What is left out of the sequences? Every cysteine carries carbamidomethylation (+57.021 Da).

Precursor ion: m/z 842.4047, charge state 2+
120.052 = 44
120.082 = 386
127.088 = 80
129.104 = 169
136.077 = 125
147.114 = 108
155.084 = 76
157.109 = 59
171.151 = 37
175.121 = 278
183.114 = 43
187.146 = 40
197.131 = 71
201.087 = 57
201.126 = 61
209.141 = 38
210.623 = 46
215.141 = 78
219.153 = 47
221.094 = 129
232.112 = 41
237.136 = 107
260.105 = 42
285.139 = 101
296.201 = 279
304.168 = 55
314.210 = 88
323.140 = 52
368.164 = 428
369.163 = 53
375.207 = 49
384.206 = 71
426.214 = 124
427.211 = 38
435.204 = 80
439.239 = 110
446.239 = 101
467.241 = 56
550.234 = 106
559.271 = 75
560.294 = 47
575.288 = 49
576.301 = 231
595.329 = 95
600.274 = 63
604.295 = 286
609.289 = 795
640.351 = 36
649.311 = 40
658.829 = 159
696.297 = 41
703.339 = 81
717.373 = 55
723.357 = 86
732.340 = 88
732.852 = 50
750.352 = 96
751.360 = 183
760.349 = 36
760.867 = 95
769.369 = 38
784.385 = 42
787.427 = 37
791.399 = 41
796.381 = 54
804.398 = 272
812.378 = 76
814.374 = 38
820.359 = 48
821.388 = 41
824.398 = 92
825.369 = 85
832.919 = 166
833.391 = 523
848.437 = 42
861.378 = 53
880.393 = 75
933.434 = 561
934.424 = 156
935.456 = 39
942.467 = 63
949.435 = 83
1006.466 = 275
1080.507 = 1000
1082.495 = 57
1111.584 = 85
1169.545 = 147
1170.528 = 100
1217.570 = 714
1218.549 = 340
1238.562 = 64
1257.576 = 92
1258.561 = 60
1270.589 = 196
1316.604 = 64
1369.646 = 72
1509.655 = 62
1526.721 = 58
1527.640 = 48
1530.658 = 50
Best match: YGFVHFETQEAAER
Certainty: 99%
Other possibilities: none
Mods: none; Chemical formula: C76H106N20O24; Precursor mass error: +15.4 ppm; Bonds covered: 13 of 13; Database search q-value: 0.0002; Measured neutral mass: 1682.795 Da; Residues whose order the peaks leave open: none
Peak annotations: 175.12 [y1], 304.17 [y2], 375.21 [y3], 446.24 [y4], 575.29 [y5], 703.34 [y6], 804.40 [y7], 933.43 [y8], 1080.51 [y9], 1217.57 [y10], 609.29 [y10^2], 658.83 [y11^2], 732.34 [y12^2], 760.87 [y13^2], 221.09 [b2], 368.16 [b3], 467.24 [b4], 604.30 [b5], 751.36 [b6], 880.39 [b7], 1238.56 [b10], 1509.66 [b13], 157.11 [y1-H2O], 600.27 [y10-H2O^2], 723.36 [y12-H2O^2], 439.24 [a4], 576.30 [a5], 833.39 [parent-H2O^2], 201.09 [internal EA], 209.14 [internal VH-CO], 237.14 [internal VH], 285.14 [internal HF], 384.21 [internal FVH], 120.08 [immonium F], 136.08 [immonium Y]

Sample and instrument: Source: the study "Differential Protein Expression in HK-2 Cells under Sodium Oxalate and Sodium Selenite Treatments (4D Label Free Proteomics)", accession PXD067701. Sample source (organism): Homo sapiens. Sample conditions: strain: HK-2; material: cells. Digestion: trypsin. Fragmentation: HCD; instrument: Q Exactive.